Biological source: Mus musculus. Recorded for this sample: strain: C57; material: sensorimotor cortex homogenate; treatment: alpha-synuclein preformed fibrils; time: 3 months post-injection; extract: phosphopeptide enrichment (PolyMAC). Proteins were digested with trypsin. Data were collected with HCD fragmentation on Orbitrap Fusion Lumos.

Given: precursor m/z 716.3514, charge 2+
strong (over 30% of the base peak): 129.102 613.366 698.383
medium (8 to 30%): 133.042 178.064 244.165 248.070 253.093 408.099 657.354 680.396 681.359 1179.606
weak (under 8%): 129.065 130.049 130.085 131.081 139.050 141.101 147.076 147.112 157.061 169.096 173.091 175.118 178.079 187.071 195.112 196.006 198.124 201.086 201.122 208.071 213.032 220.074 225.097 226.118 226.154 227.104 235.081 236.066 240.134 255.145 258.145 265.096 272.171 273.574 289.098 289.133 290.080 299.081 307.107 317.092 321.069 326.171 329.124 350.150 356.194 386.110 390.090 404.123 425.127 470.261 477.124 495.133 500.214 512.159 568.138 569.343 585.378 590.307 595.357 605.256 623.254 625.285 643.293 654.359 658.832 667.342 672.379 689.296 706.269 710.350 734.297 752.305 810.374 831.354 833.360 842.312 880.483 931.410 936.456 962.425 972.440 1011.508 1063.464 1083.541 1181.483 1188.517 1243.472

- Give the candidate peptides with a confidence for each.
  DHPAMAEPLPEPK, near certain, 99%

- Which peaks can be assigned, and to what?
  147.11 y1+; 244.17 y2+; 470.26 y4+; 680.40 y6+; 880.48 y8+; 1011.51 y9+; 1179.61 y11+; 590.31 y11++; 658.83 y12++; 253.09 b2+; 350.15 b3+; 623.25 b6+; 752.31 b7+; 962.43 b9+; 1188.52 b11+; 643.29 b12++; 129.10 y1-H2O+; 130.09 y1-NH3+; 226.15 y2-H2O+; 235.08 b2-H2O+; 605.26 b6-H2O+; 734.30 b7-H2O+; 831.35 b8-H2O+; 225.10 a2+; 500.21 internal PAMAE